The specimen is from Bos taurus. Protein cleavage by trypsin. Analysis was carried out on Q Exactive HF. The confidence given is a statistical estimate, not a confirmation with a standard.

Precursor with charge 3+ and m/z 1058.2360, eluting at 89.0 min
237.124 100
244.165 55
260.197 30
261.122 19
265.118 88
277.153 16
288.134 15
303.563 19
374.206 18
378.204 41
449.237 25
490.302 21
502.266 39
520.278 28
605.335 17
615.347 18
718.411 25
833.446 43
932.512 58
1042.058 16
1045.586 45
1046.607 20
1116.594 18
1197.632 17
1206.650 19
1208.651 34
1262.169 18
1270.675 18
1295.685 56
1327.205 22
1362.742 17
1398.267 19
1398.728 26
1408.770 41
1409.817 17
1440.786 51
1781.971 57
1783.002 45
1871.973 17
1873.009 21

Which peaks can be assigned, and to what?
[(237.12, "a2"), (265.12, "b2"), (932.51, "y8"), (1781.97, "y15"), (1295.69, "y11"), (1045.59, "y9"), (833.45, "y7"), (1408.77, "y12"), (378.20, "b3"), (502.27, "b5-H2O"), (1208.65, "y10"), (260.20, "y2"), (520.28, "b5"), (1398.73, "b25-H2O(2+)"), (449.24, "b4"), (718.41, "y6"), (1327.21, "y23(2+)"), (490.30, "y4"), (261.12, "internal PY"), (1398.27, "y25(2+)"), (1270.68, "y22(2+)"), (374.21, "internal PYI"), (615.35, "b6-H2O"), (1262.17, "y22-NH3(2+)"), (1362.74, "y24(2+)"), (605.34, "y5"), (1197.63, "y21-NH3(2+)"), (277.15, "internal YL")]

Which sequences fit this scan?
TYLAALETLDN[+0.9840]GKPYIISYLVDLDMVLK (85%) or another sequence or form (15%)